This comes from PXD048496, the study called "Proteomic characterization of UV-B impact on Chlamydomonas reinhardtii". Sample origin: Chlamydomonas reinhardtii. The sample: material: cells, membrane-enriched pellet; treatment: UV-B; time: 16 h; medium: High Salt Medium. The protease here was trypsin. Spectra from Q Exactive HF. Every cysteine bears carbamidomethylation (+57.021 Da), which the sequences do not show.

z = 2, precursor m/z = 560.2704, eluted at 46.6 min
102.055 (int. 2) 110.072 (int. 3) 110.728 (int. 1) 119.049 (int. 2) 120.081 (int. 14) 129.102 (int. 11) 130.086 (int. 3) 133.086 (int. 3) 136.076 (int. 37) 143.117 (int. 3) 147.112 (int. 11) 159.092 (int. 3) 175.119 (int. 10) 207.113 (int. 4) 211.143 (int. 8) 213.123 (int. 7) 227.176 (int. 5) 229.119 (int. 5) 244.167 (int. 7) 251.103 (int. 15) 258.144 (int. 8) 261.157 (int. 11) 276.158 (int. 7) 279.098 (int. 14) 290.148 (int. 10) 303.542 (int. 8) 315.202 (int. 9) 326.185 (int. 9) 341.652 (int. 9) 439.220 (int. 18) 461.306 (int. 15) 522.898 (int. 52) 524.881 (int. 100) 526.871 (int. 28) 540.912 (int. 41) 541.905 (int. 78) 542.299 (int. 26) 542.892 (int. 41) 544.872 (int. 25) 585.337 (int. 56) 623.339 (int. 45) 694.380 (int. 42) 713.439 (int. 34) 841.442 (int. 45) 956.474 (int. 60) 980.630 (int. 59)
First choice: YDFAALYEK (0.99)
Mods: none
Molecular formula: C54H74N10O16
Monoisotopic mass: 1118.5284 Da
Precursor error: -1.9 ppm
Explained intensity: 34%
Cleavages seen: 7 of 8
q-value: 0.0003
From protein: UDP-glucose 6-dehydrogenase (CHLRE_06g278185v5, A8J914)
Protein positions: 428-436
Neutral mass: 1118.526 Da
Peak annotations:
* 102.055 = imm(E)
* 120.081 = imm(F)
* 129.102 = y1-H2O+
* 130.086 = y1-NH3+
* 136.076 = imm(Y)
* 147.112 = y1+
* 251.103 = a2+
* 258.144 = y2-H2O+
* 276.158 = y2+
* 279.098 = b2+
* 290.148 = FAA internal
* 439.220 = y3+
* 623.339 = y5+
* 694.380 = y6+
* 841.442 = y7+
* 956.474 = y8+